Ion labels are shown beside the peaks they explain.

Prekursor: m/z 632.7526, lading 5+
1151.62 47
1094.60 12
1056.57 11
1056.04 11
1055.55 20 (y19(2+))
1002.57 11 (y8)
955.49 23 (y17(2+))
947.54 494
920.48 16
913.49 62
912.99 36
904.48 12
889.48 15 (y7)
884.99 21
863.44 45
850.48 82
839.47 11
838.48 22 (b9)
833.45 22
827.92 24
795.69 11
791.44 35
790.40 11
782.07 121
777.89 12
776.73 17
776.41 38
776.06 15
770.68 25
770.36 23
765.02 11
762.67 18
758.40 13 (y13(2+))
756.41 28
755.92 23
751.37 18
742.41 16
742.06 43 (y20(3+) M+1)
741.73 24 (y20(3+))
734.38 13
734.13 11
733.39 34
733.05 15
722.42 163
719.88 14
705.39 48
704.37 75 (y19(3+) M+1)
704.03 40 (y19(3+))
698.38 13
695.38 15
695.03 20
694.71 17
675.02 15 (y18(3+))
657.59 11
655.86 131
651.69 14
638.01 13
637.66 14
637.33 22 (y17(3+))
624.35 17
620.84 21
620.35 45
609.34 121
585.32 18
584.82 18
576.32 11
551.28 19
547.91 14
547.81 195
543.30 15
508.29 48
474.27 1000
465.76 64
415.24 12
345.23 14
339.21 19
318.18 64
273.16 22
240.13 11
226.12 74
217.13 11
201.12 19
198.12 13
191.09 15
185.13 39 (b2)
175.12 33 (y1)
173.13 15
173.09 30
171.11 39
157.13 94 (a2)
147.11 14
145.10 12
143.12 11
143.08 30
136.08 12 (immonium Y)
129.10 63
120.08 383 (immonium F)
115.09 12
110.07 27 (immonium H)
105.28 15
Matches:
- LAKPQASAAVISLADAHAYAAHLQTQPLFR (fairly high)
Calculated mass: 3158.6989 Da; Error: +8.8 ppm; Explained intensity: 19%; Bonds covered: 10 of 29; Protein: Sulfur carrier protein FdhD (fdhD, A0A8S0W2J8); Location: 119-148; Species: Acididesulfobacillus acetoxydans; Observed mass: 3158.727 Da
Probable second peptide in the scan: LGFPQLTYGIR, 2+, precursor 632.86. Ions: b2 at 171.11, b3 at 318.18, y3 at 345.23, b4 at 415.24, y4 at 508.29, b5 at 543.30, y5 at 609.34, y6 at 722.42, y7 at 850.48, b8 at 920.48, y8 at 947.54, y9 at 1094.60, y10 at 1151.62

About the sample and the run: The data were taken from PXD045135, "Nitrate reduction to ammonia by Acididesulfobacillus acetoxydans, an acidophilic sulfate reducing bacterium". The sample was obtained from Acididesulfobacillus acetoxydans. Sample details: strain: DSM 29876; material: cells; medium: anoxic basal medium with glycerol and yeast extract; time: mid-exponential phase; treatment: nitrate as electron acceptor (20 mM nitrate). Proteolysis: trypsin. The measurements used Orbitrap Exploris 480 as the mass spectrometer and HCD for fragmentation.